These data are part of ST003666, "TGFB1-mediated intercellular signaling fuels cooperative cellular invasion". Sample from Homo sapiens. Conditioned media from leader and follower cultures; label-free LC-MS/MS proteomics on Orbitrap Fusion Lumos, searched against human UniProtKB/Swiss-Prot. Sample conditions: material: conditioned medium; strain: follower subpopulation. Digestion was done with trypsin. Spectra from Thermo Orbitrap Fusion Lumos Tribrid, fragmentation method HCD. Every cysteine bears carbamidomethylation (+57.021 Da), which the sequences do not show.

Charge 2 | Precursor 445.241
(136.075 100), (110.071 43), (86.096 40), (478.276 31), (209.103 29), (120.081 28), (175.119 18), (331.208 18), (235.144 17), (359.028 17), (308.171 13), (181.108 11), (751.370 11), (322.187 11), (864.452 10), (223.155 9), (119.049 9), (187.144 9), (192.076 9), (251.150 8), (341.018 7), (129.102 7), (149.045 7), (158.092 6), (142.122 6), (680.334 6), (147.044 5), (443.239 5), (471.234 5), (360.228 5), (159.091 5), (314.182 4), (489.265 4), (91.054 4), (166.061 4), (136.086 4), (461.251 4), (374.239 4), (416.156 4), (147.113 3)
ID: LTWDNLK
Confidence: tentative
Measured neutral mass: 888.467 Da
Fragment ions:
(136.075 100) ?, (110.071 43) ?, (86.096 40) L/I immonium, (478.276 31) ?, (209.103 29) ?, (120.081 28) ?, (175.119 18) ?, (331.208 18) ?, (235.144 17) ?, (359.028 17) ?, (308.171 13) ?, (181.108 11) ?, (751.370 11) ?, (322.187 11) ?, (864.452 10) ?, (223.155 9) ?, (119.049 9) ?, (187.144 9) a2, (192.076 9) ?, (251.150 8) ?, (341.018 7) ?, (129.102 7) y1-H2O, (149.045 7) ?, (158.092 6) ?, (142.122 6) ?, (680.334 6) ?, (147.044 5) ?, (443.239 5) ?, (471.234 5) ?, (360.228 5) ?, (159.091 5) W immonium, (314.182 4) ?, (489.265 4) y4, (91.054 4) ?, (166.061 4) ?, (136.086 4) ?, (461.251 4) ?, (374.239 4) y3, (416.156 4) ?, (147.113 3) y1